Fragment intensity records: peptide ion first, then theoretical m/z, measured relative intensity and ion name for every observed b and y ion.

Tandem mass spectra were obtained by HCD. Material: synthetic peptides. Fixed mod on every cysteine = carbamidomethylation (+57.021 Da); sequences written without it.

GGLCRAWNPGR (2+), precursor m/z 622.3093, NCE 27
175.119(64) y1
329.193(67) y3
443.236(32) y4
544.266(44) b5
593.799(11) y10^2+
615.303(11) b6
629.315(34) y5
700.353(43) y6
801.382(14) b7
915.425(100) b8
1069.500(60) b10

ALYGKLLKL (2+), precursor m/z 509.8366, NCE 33
132.102(19) y1
185.128(54) b2
260.197(37) y2
307.734(2) y5^2+
336.244(3) y6^2+
348.192(4) b3
373.281(14) y3
380.242(3) b7^2+
405.213(3) b4
417.776(56) y7^2+
474.318(16) y8^2+
486.365(11) y4
533.308(6) b5
614.460(9) y5
646.392(17) b6
671.481(56) y6
759.476(14) b7
834.545(100) y7
947.629(2) y8

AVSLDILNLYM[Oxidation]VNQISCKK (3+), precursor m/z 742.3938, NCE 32
147.113(31) y1
171.113(100) b2
258.145(65) b3
275.208(10) y2
435.238(21) y3
522.270(47) y4
635.354(9) y5
643.815(18) y10^2+
700.357(11) y11^2+
757.379(51) y12^2+
813.921(56) y13^2+
870.463(32) y14^2+
877.456(37) y7
927.976(58) y15^2+
976.524(35) y8
984.518(58) y16^2+
1028.034(67) y17^2+
1123.560(29) y9
1286.623(39) y10
1399.707(13) y11
1513.750(20) y12

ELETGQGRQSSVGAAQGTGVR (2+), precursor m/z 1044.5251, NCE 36
175.119(100) y1
243.134(36) b2
489.278(28) y5
617.337(31) y6
688.374(50) y7
808.417(34) y17^2+
816.432(89) y9
858.940(84) y18^2+
915.501(42) y10
980.004(83) y20^2+
1002.533(48) y11
1089.565(84) y12
1217.623(74) y13
1599.772(35) b16

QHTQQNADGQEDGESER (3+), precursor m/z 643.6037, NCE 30
369.170(16) b6^2+
391.194(26) y3
404.688(13) b7^2+
490.713(13) b9^2+
577.258(65) y5
623.290(28) b5
692.285(100) y6
737.333(15) b6
808.370(16) b7
821.327(81) y7
1006.407(31) y9
1121.434(34) y10

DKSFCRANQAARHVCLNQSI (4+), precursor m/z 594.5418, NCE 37
110.071(19) immonium H
132.102(99) y1
219.134(69) y2
244.129(38) b2
331.161(13) b3
469.230(4) b12^3+
490.224(5) b8^2+
514.916(26) b13^3+
547.939(30) b14^3+
601.283(100) b15^3+
638.977(33) b16^3+
676.992(50) b17^3+
703.341(24) b12^2+
719.678(11) b18^3+
734.350(26) y6
771.871(44) b13^2+
821.405(42) b14^2+
901.420(23) b15^2+
949.465(18) y16^2+
957.962(36) b16^2+
1014.984(36) b17^2+

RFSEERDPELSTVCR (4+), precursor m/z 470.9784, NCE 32
175.119(7) y1
304.177(1) b2
311.652(1) y5^2+
335.150(22) y2
391.209(2) b3
403.201(2) b6^2+
434.218(21) y3
449.549(1) b11^3+
460.715(41) b7^2+
509.241(18) b8^2+
520.251(6) b4
535.266(20) y4
573.762(100) b9^2+
616.806(7) y10^2+
622.298(22) y5
630.304(16) b10^2+
649.294(1) b5
673.820(3) b11^2+
724.344(2) b12^2+
735.382(1) y6

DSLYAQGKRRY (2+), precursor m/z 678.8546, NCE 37
182.081(3) y1
203.066(19) b2
316.150(23) b3
338.182(9) y2
340.204(2) y5^2+
404.233(3) y6^2+
439.751(11) y7^2+
479.214(8) b4
494.283(2) y3
510.267(1) b9^2+
521.283(8) y8^2+
550.251(2) b5
577.825(8) y9^2+
588.318(17) b10^2+
621.341(100) y10^2+
622.378(1) y4
807.458(4) y6
878.495(8) y7
1019.527(4) b9
1041.559(6) y8

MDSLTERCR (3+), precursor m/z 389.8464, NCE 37
175.119(74) y1
246.129(36) y3^2+
247.075(9) b2
310.650(7) y4^2+
335.150(29) y2
361.174(19) y5^2+
417.716(20) y6^2+
461.232(100) y7^2+
491.251(3) y3
518.746(50) y8^2+
721.341(7) y5

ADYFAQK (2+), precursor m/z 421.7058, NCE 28
147.113(16) y1
187.071(43) b2
247.142(1) y4^2+
275.171(18) y2
328.674(13) y5^2+
346.208(55) y3
350.135(10) b3
493.277(64) y4
497.203(6) b4
568.240(2) b5
656.340(100) y5
771.367(51) y6

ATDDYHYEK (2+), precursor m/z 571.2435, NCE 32
147.113(46) y1
173.092(55) b2
276.155(10) y2
370.174(9) y5^2+
403.146(6) b4
427.688(13) y6^2+
439.219(46) y3
485.201(26) y7^2+
535.725(69) y8^2+
576.278(31) y4
703.268(13) b6
739.341(40) y5
854.368(40) y6
866.332(10) b7
969.395(100) y7
995.374(7) b8
1070.443(20) y8

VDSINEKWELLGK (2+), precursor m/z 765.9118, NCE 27
147.113(23) y1
204.134(56) y2
215.103(15) b2
302.135(26) b3
317.218(28) y3
415.219(2) b4
430.302(17) y4
529.262(2) b5
551.264(2) b9^2+
558.806(8) y9^2+
615.348(11) y10^2+
658.304(7) b6
658.864(100) y11^2+
716.378(32) y12^2+
745.424(23) y6
873.519(20) y7
972.479(2) b8
1002.562(16) y8
1101.521(9) b9
1116.605(34) y9
1214.605(9) b10
1229.689(5) y10
1316.721(8) y11
1327.689(13) b11

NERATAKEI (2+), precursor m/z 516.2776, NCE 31
132.102(8) y1
261.145(5) y2
386.209(8) b7^2+
450.730(100) b8^2+
572.279(19) b5
643.316(64) b6
771.411(89) b7
900.453(11) b8

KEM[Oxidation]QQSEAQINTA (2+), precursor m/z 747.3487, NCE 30
191.103(42) y2
258.145(9) b2
305.146(27) y3
374.668(4) b6^2+
405.180(10) b3
418.230(7) y4
439.190(13) b7^2+
474.708(34) b8^2+
533.239(10) b4
538.737(32) b9^2+
546.288(3) y5
595.280(20) b10^2+
617.325(4) y6
652.301(3) b11^2+
661.297(29) b5
702.825(34) b12^2+
748.329(18) b6
833.400(3) y8
877.372(44) b7
948.409(44) b8
1076.468(100) b9
1189.552(58) b10
1303.595(9) b11